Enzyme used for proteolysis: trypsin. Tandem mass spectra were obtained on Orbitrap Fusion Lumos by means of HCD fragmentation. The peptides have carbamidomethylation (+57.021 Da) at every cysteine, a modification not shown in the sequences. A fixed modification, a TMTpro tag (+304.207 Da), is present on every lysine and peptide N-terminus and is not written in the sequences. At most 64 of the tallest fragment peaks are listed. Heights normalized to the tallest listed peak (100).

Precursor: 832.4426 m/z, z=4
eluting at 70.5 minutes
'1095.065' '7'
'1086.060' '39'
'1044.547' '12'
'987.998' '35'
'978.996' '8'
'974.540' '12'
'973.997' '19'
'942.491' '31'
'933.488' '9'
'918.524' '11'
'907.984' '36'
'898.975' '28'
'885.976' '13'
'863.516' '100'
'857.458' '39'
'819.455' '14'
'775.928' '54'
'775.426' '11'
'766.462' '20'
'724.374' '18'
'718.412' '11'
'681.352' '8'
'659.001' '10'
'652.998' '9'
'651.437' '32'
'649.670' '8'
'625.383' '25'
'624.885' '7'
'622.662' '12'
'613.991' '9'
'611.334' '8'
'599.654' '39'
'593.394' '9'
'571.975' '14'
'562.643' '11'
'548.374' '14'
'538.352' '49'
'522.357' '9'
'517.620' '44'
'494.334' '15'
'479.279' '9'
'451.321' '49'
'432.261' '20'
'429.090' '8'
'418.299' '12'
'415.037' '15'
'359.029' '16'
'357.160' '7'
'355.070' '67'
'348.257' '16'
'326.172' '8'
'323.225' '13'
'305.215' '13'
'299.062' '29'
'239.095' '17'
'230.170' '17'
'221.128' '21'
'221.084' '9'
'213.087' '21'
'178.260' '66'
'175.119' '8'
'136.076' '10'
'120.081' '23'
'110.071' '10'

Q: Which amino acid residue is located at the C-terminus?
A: K (lysine).

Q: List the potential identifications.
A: {"IKHFDGEDYTCITFQPDLSK": 0.99}

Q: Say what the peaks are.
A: imm H (110.071) | imm F (120.081) | imm Y (136.076) | int. PD (213.087) | cleaved tag (305.215) | int. PDL (326.172) | b1 (418.299) | y5^2 (432.261) | y1 (451.321) | b7^3 (479.279) | b3^2 (494.334) | b8^3 (517.620) | y2 (538.352) | b9^3 (571.975) | b5^2 (625.383) | y3 (651.437) | b11^3 (659.001) | b7^2 (718.412) | y4 (766.462) | b8^2 (775.928) | b9^2 (857.458) | y5 (863.516) | b10-H2O^2 (898.975) | b10^2 (907.984) | y6-NH3 (974.540) | b11-H2O^2 (978.996) | b11^2 (987.998) | b12^2 (1044.547) | b13-H2O^2 (1086.060) | b13^2 (1095.065)

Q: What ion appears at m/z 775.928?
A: mz=775.928; ion=b8^2; description=the first 8 residues (IKHFDGED), charge 2+

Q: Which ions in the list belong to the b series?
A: b1, b3, b5, b7, b8, b9, b10, b11, b12 and b13.